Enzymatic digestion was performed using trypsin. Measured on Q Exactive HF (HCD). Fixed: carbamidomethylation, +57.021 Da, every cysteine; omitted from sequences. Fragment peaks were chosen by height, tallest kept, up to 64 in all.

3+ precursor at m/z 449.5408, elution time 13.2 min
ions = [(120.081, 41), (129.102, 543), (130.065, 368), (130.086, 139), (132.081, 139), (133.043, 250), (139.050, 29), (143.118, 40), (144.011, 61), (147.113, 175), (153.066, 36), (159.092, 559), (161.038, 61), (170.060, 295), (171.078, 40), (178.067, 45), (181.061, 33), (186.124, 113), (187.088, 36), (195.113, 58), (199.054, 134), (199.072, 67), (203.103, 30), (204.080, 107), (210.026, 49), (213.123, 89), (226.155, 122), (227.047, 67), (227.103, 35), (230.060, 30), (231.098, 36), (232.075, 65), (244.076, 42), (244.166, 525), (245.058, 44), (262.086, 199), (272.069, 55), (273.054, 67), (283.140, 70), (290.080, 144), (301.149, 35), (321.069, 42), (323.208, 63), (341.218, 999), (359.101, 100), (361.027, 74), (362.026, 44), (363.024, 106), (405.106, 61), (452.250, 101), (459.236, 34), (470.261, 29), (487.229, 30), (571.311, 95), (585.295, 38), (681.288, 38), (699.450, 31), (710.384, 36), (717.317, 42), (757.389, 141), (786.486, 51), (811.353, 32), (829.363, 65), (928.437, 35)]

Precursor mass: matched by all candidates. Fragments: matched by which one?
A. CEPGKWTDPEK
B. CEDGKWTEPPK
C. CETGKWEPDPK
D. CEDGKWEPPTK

B

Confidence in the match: confident, 99%
Peaks accounted for: 129.10 (y1-H2O), 130.09 (y1-NH3), 133.04 (a1), 147.11 (y1), 159.09 (W immonium), 186.12 (int. GK), 195.11 (int. PP), 203.10 (int. TE-CO), 226.16 (y2-H2O), 227.10 (int. EP), 231.10 (int. TE), 244.17 (y2), 262.09 (a2), 272.07 (b2-H2O), 290.08 (b2), 301.15 (int. DGK), 323.21 (y3-H2O), 341.22 (y3), 405.11 (b3), 452.25 (y4-H2O), 470.26 (y4), 487.23 (int. DGKW), 571.31 (y5), 757.39 (y6)